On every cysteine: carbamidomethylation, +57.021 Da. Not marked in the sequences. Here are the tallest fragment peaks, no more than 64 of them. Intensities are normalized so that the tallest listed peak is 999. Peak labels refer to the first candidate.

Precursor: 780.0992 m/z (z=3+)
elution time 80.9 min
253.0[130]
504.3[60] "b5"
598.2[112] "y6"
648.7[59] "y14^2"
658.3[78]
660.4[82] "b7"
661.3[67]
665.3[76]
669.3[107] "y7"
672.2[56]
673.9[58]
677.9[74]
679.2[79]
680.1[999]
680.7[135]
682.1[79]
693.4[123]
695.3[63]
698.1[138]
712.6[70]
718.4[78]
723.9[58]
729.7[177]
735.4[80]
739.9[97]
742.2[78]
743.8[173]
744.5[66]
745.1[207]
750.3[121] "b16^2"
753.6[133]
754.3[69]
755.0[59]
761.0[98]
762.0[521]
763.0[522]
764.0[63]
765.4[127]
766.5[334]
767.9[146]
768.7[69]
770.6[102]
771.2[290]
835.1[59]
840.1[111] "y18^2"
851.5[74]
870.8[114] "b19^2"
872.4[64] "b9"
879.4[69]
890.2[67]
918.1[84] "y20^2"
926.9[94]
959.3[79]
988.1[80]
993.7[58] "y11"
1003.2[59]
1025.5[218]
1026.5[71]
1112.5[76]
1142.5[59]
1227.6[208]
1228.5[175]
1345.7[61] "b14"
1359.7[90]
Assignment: SFVAVGVDPAVM[Oxidation]GVGPAVAIPAAVK
Certainty: 90%
Modified residues: oxidation on M12
Elemental formula: C107H176N26O30S
Theoretical neutral mass: 2337.2766 Da
Mass error: -0.4 ppm
Matched intensity: 12%
Backbone bonds with an ion: 8 of 24
Residues the ladder does not order: S1-V5, G6-V7, D8-P9, A10-V11, M12-V14, G15-P16, A17-V18, I20-K25

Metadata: Enzymatic digestion was performed using trypsin. Fragmentation: CID. Expect fragment mass errors of up to 0.5 m/z.